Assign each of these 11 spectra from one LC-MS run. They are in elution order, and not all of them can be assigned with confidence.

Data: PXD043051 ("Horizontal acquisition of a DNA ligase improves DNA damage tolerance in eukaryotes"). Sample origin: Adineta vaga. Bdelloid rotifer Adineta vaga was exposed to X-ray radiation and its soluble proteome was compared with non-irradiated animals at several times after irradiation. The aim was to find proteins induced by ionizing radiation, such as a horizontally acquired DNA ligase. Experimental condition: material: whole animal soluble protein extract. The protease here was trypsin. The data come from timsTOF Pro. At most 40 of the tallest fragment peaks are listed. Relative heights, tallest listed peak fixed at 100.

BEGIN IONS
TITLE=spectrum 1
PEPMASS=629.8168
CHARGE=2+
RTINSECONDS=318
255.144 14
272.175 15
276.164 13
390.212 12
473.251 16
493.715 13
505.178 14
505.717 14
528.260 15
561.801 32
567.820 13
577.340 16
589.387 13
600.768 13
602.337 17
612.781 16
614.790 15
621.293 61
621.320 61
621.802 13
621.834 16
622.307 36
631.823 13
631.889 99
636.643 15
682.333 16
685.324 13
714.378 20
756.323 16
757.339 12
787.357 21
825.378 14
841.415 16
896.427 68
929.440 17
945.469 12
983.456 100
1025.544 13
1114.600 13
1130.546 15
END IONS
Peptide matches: {"KFSGSAYQNTR": 0.85, "something unlisted": 0.15}
Modifications: none
Molecular formula: C54H83N17O18
Matched intensity: 27%
Bond coverage: 3 of 10
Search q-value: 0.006
Precursor neutral mass: 1257.619 Da
Interpreted peaks:
mz,ion
276.16,y2
390.21,y3
621.29,prec-NH3²⁺
896.43,y8
983.46,b9

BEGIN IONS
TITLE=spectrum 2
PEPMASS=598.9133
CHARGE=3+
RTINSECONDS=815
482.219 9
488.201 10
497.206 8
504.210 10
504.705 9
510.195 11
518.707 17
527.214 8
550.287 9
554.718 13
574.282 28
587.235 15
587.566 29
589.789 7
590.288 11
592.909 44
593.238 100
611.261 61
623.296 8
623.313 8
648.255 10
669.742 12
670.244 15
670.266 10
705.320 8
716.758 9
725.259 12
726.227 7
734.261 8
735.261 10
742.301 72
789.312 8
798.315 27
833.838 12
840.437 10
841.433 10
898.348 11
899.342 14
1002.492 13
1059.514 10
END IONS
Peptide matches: {"QAKEDDDNHMEFC(cam)R": 0.99}
Modifications: carbamidomethylation on C13
Molecular formula: C71H107N23O28S2
Matched intensity: 69%
Bond coverage: 9 of 13
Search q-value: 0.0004
Precursor neutral mass: 1793.718 Da
Interpreted peaks:
mz,ion
482.22,y3
488.20,y7-H2O²⁺
497.21,y7²⁺
518.71,b9-NH3²⁺
527.21,b9²⁺
554.72,y8²⁺
592.91,prec-H2O³⁺
593.24,prec-NH3³⁺
611.26,y4
648.26,b11-H2O²⁺
669.74,y10²⁺
670.24,y10²⁺ M+1
670.27,b6-NH3
725.26,y11-H2O²⁺
734.26,y11²⁺
742.30,y5
789.31,y12-H2O²⁺
798.32,y12²⁺
833.84,y13²⁺
898.35,b8-H2O
899.34,b8-NH3
Likely also present: HGPSLMPGGSEK [z=2] - y6 574.28, b6 623.30, y7 705.32, y10 1002.49, y11 1059.51

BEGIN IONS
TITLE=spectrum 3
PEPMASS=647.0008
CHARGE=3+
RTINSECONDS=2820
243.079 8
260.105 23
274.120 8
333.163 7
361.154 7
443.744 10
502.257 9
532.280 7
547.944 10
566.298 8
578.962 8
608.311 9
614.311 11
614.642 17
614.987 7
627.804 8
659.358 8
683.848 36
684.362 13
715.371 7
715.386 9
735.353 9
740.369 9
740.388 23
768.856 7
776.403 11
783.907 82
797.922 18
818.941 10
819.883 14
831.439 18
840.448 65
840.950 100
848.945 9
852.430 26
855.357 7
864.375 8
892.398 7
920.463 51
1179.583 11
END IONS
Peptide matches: {"VC(cam)LSILNTWHGRPEEK": 0.99}
Modifications: carbamidomethylation on C2
Molecular formula: C85H135N25O25S
Matched intensity: 64%
Bond coverage: 8 of 15
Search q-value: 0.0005
Precursor neutral mass: 1937.981 Da
Interpreted peaks:
mz,ion
260.11,b2
274.12,C(cam)L internal
361.15,C(cam)LS internal
502.26,y4
683.85,y11²⁺
715.37,y6
740.39,y12²⁺
783.91,y13²⁺
831.44,y14-H2O²⁺
840.45,y14²⁺
840.95,y14²⁺ M+1
852.43,y7
920.46,y15²⁺

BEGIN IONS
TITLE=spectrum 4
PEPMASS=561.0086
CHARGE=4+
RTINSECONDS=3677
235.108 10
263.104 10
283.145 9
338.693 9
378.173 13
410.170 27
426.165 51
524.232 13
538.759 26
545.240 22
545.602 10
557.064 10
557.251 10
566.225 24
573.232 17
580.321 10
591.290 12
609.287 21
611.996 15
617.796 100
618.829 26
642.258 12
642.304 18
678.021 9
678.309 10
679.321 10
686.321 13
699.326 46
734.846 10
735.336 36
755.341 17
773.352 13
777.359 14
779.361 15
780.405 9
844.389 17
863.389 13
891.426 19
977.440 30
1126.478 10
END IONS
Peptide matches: {"YFDFLSAYSAVNQGHC(cam)HPK": 0.99}
Modifications: carbamidomethylation on C16
Molecular formula: C102H141N27O29S
Matched intensity: 67%
Bond coverage: 11 of 18
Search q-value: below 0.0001
Precursor neutral mass: 2240.005 Da
Interpreted peaks:
mz,ion
235.11,AY internal
263.10,FD internal
283.15,a2
410.17,FDF internal
426.17,b3
524.23,y4-NH3
538.76,y9²⁺
545.24,a4
573.23,b4
609.29,y11-NH3²⁺
617.80,y11²⁺
678.31,y5
686.32,b5
699.33,y12²⁺
734.85,y13²⁺
735.34,y6
755.34,b6-H2O
773.35,b6
844.39,b7
863.39,y7
977.44,y8

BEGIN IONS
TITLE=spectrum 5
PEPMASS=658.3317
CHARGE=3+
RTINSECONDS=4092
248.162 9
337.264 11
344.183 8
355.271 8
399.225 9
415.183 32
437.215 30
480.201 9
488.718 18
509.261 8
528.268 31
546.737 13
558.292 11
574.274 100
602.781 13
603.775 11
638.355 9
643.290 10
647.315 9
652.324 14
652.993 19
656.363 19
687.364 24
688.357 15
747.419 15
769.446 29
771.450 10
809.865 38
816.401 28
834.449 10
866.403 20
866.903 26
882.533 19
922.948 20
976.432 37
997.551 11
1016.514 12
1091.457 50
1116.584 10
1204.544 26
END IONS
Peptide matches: {"KLLGDEILDC(cam)EIHFDR": 0.99}
Modifications: carbamidomethylation on C10
Molecular formula: C86H137N23O28S
Matched intensity: 76%
Bond coverage: 11 of 15
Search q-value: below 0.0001
Precursor neutral mass: 1971.973 Da
Interpreted peaks:
mz,ion
337.26,b3-H2O
344.18,y5²⁺
355.27,b3
399.23,LLGD internal
415.18,LGDE internal
437.22,y3
480.20,y7-NH3²⁺
488.72,y7²⁺
574.27,y4
602.78,y9²⁺
638.36,b6-H2O
652.32,prec-H2O³⁺
656.36,b6
687.36,y5
769.45,b7
809.87,y13²⁺
816.40,y6
866.40,y14²⁺
866.90,y14²⁺ M+1
882.53,b8
922.95,y15²⁺
976.43,y7
997.55,b9
1091.46,y8
1204.54,y9

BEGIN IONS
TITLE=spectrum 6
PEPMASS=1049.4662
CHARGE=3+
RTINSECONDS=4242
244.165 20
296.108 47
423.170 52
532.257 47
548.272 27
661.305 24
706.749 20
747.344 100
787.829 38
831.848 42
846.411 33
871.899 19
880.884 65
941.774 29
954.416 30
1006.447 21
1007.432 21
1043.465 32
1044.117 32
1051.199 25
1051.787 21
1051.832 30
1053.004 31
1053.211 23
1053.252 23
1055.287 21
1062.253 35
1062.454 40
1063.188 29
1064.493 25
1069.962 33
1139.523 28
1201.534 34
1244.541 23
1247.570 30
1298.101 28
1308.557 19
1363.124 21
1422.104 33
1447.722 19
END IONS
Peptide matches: {"C(cam)YVM(ox)TIHDIGC(cam)SHSVFTEFVSQPEMR": 0.55, "something unlisted": 0.45}
Precursor neutral mass: 3145.377 Da
Interpreted peaks:
mz,ion
296.11,a2
423.17,b3
532.26,y4
747.34,y6
846.41,y7
941.77,y24³⁺
1043.47,prec-H2O³⁺

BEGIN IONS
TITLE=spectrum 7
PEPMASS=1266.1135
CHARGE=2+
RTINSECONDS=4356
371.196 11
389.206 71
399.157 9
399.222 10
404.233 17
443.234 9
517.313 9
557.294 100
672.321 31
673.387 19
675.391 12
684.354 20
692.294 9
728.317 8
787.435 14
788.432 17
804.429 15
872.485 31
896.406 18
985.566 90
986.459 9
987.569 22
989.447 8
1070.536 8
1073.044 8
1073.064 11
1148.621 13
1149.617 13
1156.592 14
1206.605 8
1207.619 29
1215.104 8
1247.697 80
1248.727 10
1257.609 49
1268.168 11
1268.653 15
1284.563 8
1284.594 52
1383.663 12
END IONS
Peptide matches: {"QGQLQSTNESPLNGC(cam)IESAIAWK": 0.60, "something unlisted": 0.40}
Precursor neutral mass: 2530.212 Da
Interpreted peaks:
mz,ion
404.23,y3
517.31,y4
675.39,y6
804.43,y7
986.46,b9
1257.61,prec-NH3²⁺

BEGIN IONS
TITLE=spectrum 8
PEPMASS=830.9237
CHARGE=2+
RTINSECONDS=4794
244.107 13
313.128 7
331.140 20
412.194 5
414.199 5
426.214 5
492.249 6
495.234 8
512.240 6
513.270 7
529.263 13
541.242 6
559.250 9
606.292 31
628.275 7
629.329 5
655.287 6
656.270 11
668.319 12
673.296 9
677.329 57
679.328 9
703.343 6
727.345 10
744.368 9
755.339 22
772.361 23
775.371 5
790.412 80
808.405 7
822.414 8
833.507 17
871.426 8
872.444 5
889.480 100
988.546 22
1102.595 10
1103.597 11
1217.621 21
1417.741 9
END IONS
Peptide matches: {"GWSLDNVVLANDVMK": 0.99}
Modifications: none
Molecular formula: C73H117N19O23S
Matched intensity: 81%
Bond coverage: 10 of 14
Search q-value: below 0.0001
Precursor neutral mass: 1659.833 Da
Interpreted peaks:
mz,ion
244.11,b2
313.13,b3-H2O
331.14,b3
414.20,LAND internal
426.21,b4-H2O
492.25,y4
541.24,b5-H2O
559.25,b5
606.29,y5
655.29,b6-H2O
656.27,b6-NH3
673.30,b6
677.33,y6
744.37,a7
755.34,b7-NH3
772.36,b7
790.41,y7
822.41,prec-NH3²⁺
871.43,b8
872.44,y8-NH3
889.48,y8
988.55,y9
1102.60,y10
1103.60,y10 M+1
1217.62,y11
1417.74,y13

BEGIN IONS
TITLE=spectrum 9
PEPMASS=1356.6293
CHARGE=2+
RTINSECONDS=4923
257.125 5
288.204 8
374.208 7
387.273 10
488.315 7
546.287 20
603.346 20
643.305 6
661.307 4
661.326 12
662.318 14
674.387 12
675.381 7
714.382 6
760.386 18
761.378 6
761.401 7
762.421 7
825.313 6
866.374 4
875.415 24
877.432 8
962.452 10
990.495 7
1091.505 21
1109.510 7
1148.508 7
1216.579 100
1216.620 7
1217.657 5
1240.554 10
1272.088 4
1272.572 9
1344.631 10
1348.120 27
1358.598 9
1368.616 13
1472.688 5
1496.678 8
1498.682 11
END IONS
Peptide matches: {"AVFVEDVDSFMQQPENDSADTVIR": 0.99}
Modifications: none
Molecular formula: C116H178N30O43S
Matched intensity: 77%
Bond coverage: 17 of 23
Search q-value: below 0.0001
Precursor neutral mass: 2711.244 Da
Interpreted peaks:
mz,ion
257.13,QQ internal
288.20,y2
387.27,y3
488.32,y4
546.29,b5
603.35,y5
643.31,b6-H2O
661.33,b6
674.39,y6
760.39,b7
761.40,y7
875.42,b8
962.45,b9
990.50,y9
1091.51,b10-H2O
1109.51,b10
1148.51,y20²⁺
1216.58,y11
1240.55,b11
1344.63,y12
1348.12,prec-NH3²⁺
1368.62,b12
1472.69,y13
1496.68,b13

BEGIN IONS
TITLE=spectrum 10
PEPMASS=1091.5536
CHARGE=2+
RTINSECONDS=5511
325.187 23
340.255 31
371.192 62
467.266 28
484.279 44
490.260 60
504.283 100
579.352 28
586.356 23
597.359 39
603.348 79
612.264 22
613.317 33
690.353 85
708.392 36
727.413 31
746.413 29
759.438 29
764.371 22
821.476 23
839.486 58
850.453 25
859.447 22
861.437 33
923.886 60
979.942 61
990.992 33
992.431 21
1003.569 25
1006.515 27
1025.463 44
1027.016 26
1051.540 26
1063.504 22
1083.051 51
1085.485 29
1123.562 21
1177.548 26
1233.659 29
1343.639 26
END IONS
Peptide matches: {"EQLILELYEYEGVITNQK": 0.90}
Modifications: none
Molecular formula: C99H156N22O33
Matched intensity: 38%
Bond coverage: 8 of 17
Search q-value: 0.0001
Precursor neutral mass: 2181.093 Da
Interpreted peaks:
mz,ion
371.19,b3
484.28,b4
490.26,y4
579.35,b5-H2O
597.36,b5
603.35,y5
708.39,b6-H2O
759.44,y7
821.48,b7-H2O
839.49,b7
1051.54,y9
1083.05,prec-NH3²⁺
1343.64,y11

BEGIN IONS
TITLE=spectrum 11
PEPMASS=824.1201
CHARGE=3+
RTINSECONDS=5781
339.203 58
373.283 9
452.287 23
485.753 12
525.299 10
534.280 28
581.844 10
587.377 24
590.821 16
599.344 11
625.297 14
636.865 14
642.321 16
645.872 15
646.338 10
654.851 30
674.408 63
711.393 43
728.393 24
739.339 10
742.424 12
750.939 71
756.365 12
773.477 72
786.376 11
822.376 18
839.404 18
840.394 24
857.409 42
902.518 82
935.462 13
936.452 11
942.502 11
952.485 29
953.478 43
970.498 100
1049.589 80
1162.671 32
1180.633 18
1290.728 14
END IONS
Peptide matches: {"NVLKEHQSLLQLEQHELQKR": 0.60, "something unlisted": 0.40}
Precursor neutral mass: 2469.338 Da
Interpreted peaks:
mz,ion
525.30,b9²⁺
534.28,y8²⁺
581.84,b10²⁺
590.82,y9²⁺
636.87,b11-H2O²⁺
645.87,b11²⁺
646.34,y10-NH3²⁺
654.85,y10²⁺
711.39,y11²⁺
1049.59,b9
1162.67,b10
1180.63,y9
1290.73,b11